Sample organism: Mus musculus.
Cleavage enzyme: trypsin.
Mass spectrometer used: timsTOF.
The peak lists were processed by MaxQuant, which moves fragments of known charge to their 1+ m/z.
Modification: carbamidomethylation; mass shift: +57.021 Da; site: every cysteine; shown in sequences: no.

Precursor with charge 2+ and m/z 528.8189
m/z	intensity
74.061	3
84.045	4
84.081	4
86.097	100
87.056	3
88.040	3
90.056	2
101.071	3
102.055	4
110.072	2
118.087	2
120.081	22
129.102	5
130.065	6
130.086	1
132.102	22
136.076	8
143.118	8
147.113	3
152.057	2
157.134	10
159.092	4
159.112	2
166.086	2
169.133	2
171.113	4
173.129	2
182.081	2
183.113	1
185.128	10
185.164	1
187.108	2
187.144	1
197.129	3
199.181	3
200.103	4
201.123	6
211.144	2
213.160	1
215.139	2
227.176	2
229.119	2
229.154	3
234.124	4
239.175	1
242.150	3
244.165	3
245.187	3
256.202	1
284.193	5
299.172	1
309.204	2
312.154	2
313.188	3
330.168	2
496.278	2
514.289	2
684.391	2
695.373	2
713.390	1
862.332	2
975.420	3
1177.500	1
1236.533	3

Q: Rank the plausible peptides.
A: ALVTEVAAGLL
Confidence in the match: 0.99

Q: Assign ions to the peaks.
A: 132.102 y1 | 245.187 y2 | 185.128 b2 | 284.193 b3 | 514.289 b5 | 684.391 b7 | 227.176 y2-H2O | 496.278 b5-H2O | 157.134 a2 | 256.202 a3 | 143.118 int VA-CO | 171.113 int VA | 173.129 int VT-CO | 183.113 int VT-H2O | 185.164 int LV-CO | 200.103 int AAG | 201.123 int VT | 213.160 int LV | 229.119 int EV | 242.150 int VAA | 299.172 int VAAG | 312.154 int VTE-H2O | 313.188 int AAGL | 330.168 int VTE | 74.061 immonium T | 84.045 immonium E-H2O | 86.097 immonium L/I | 102.055 immonium E

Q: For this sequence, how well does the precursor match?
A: The mass error is +0.6 ppm, as the calculated m/z is 528.8186.